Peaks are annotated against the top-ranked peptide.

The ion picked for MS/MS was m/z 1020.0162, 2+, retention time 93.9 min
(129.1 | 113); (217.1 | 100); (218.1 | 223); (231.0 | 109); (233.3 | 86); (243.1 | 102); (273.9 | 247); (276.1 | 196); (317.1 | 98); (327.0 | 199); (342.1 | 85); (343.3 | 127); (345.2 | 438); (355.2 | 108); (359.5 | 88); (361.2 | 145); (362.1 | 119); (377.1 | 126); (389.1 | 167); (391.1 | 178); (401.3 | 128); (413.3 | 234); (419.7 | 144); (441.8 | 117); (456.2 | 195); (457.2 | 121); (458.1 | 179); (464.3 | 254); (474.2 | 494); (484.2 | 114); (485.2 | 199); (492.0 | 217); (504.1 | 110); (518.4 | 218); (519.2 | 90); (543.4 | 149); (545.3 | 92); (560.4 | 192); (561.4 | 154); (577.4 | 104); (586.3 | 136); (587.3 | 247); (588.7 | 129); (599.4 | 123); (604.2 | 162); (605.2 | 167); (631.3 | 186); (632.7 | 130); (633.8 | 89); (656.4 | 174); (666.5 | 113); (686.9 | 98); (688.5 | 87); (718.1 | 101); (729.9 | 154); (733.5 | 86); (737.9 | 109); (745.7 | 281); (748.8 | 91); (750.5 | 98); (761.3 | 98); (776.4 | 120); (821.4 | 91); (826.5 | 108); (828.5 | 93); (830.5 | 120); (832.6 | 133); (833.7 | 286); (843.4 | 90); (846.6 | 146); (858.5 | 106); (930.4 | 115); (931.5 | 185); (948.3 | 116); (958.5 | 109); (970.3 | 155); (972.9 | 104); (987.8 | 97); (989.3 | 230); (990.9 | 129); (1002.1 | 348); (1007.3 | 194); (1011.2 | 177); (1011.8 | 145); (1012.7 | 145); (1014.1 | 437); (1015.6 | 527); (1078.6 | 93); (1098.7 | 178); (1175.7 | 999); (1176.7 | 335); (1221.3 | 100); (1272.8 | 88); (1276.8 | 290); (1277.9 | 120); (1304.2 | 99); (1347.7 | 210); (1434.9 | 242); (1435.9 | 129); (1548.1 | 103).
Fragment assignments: 218.1 -> y2, 518.4 -> y4, 631.3 -> y5, 832.6 -> y7, 931.5 -> y8, 1078.6 -> y9, 1175.7 -> y10, 1276.8 -> y11, 1347.7 -> y12, 1434.9 -> y13, 718.1 -> y13++, 1548.1 -> y14, 217.1 -> b2, 345.2 -> b4, 605.2 -> b6, 129.1 -> y1-H2O, 474.2 -> b5-H2O, 587.3 -> b6-H2O, 846.6 -> b9-H2O, 464.3 -> a5, 577.4 -> a6, 1011.2 -> parent-H2O++, 1176.7 -> y10 isotope, 1277.9 -> y11 isotope, 1435.9 -> y13 isotope
Suggested sequence: TN(+0.98)GAFLSATPFVSNINWAK, very strong
PTMs: deamidation on N2
Calculated mass: 2038.0160 Da
Precursor mass error: +0.9 ppm
Bond coverage: 13 of 18
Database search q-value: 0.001
Observed mass: 2038.018 Da
Stretches of unproven order: T1-N2, G3-A4, S13-N14, N16-W17, A18-K19

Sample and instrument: The specimen is from Methylorubrum extorquens PA1. Recorded for this sample: strain: PA1; material: bacterial cells; setting: in planta (Arabidopsis thaliana phyllosphere). The peptides result from digestion with trypsin. Instrument and fragmentation method: Orbitrap Fusion, HCD. MS2 resolution: low (0.5 m/z tolerance).